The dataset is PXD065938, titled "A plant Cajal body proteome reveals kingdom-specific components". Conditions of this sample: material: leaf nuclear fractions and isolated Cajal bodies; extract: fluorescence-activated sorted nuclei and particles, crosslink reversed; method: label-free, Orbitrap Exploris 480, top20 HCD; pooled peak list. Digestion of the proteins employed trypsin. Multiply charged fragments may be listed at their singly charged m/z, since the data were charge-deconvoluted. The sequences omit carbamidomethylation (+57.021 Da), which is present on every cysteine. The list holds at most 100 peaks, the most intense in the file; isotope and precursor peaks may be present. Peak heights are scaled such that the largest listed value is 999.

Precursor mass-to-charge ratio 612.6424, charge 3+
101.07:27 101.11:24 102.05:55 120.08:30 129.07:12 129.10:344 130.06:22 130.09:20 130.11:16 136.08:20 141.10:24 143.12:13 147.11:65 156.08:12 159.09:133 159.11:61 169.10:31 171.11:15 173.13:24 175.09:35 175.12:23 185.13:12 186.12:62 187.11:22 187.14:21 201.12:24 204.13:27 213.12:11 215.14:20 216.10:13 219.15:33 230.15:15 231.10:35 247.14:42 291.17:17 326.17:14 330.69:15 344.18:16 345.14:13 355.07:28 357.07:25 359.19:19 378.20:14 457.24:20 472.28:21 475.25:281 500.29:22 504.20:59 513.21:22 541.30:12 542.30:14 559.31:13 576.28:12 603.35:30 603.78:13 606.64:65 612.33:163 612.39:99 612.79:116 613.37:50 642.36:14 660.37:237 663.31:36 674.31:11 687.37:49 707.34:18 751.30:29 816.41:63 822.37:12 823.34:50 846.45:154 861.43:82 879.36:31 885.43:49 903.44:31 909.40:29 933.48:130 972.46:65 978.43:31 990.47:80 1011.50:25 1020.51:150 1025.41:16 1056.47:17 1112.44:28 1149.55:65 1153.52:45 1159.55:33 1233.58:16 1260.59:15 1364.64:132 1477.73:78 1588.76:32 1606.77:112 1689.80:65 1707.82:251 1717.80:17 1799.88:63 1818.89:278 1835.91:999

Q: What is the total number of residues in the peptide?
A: The peptide has 17 residues.

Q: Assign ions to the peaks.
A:
| m/z | ion |
|---|---|
| 147.11 | y1 |
| 204.13 | y2 |
| 291.17 | y3 |
| 378.20 | y4 |
| 475.25 | y5 |
| 603.35 | y6 |
| 660.37 | y7 |
| 330.69 | y7^2 |
| 846.45 | y8 |
| 933.48 | y9 |
| 1020.51 | y10 |
| 1149.55 | y11 |
| 1364.64 | y13 |
| 1477.73 | y14 |
| 1606.77 | y15 |
| 1707.82 | y16 |
| 230.15 | b2 |
| 359.19 | b3 |
| 472.28 | b4 |
| 559.31 | b5 |
| 687.37 | b6 |
| 816.41 | b7 |
| 903.44 | b8 |
| 990.47 | b9 |
| 1233.58 | b11 |
| 1689.80 | b16 |
| 129.10 | y1-H2O |
| 130.09 | y1-NH3 |
| 186.12 | y2-H2O |
| 187.11 | y2-NH3 |
| 457.24 | y5-H2O |
| 642.36 | y7-H2O |
| 1260.59 | y12-NH3 |
| 674.31 | y13-NH3^2 |
| 1588.76 | y15-H2O |
| 213.12 | b2-NH3 |
| 541.30 | b5-H2O |
| 885.43 | b8-H2O |
| 972.46 | b9-H2O |
| 101.11 | a1 |
| 606.64 | prec-H2O^3 |
| 1835.91 | prec |
| 173.13 | internal LS-CO |
| 201.12 | internal LS |
| 216.10 | internal SQ |
| 231.10 | internal TE |
| 326.17 | internal TEL-H2O |
| 344.18 | internal TEL |
| 345.14 | internal SQE |
| 101.07 | immonium Q |
| 102.05 | immonium E |
| 159.09 | immonium W |
| 130.11 | y1-H2O 13C |

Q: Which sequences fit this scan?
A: KTELSQESSWGKPSSGK
P(correct): 99%

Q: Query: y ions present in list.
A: y1, y2, y3, y4, y5, y6, y7, y8, y9, y10, y11, y13, y14, y15 and y16.

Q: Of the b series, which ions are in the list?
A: b2, b3, b4, b5, b6, b7, b8, b9, b11 and b16.

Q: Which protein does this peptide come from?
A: Coilin isoform X1 (LOC104236869, A0A1U7XEA1, Nicotiana sylvestris), residues 780 to 796; the same sequence is also encoded elsewhere (other genes: 1).